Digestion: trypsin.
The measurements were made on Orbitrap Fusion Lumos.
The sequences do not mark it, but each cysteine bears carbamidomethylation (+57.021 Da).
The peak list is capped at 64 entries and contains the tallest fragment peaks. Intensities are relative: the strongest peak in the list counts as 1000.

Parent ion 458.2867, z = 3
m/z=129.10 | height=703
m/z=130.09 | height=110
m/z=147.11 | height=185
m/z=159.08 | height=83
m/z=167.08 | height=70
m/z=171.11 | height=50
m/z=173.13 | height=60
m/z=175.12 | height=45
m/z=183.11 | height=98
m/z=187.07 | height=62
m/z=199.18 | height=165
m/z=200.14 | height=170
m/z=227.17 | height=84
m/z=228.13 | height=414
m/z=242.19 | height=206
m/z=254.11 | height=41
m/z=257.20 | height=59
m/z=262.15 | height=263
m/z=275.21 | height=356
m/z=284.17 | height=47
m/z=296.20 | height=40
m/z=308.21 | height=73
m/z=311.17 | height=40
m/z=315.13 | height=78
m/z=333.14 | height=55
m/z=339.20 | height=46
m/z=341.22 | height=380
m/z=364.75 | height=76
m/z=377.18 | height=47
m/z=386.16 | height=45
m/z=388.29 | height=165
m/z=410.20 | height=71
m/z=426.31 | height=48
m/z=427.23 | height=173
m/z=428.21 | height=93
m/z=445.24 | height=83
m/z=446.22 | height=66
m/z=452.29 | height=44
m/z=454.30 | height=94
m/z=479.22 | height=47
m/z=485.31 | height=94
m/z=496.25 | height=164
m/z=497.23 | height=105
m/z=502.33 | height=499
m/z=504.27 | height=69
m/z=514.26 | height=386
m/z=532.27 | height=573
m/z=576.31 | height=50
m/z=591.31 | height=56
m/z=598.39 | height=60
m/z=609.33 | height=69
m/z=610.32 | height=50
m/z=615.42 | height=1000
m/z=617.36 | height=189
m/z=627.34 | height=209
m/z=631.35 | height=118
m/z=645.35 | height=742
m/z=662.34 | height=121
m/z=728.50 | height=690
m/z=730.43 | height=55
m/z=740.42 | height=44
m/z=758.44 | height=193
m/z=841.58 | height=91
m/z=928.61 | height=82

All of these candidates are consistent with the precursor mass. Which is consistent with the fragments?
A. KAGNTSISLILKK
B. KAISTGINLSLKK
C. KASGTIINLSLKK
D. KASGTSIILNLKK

Candidate D. Number of matched b and y ions: 4 for A, 4 for B, 6 for C and 15 for D.

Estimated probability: 99%
Annotation:
y(5)+	615.42
b(7)+	645.35
y(1)-H2O+	129.10
y(6)+	728.50
b(6)+	532.27
y(4)+	502.33
int. LN	228.13
b(6)-H2O+	514.26
int. ILN	341.22
y(2)+	275.21
b(7)-H2O+	627.34
int. LK	242.19
b(8)+	758.44
a(7)+	617.36
y(1)+	147.11
b(5)-H2O+	427.23
b(2)+	200.14
y(3)+	388.29
int. II-CO	199.18
y(1)-NH3+	130.09
b(2)-NH3+	183.11
y(4)-NH3+	485.31
int. IILN	454.30
b(5)-NH3+	428.21
y(7)+	841.58
int. II	227.17
b(5)+	445.24
int. AS	159.08
y(8)+	928.61
y(6)++	364.75
y(5)++	308.21
a(6)+	504.27
y(5)-NH3+	598.39
y(2)-H2O+	257.20
int. SGTS	333.14
parent-H2O+++	452.29
b(8)-H2O+	740.42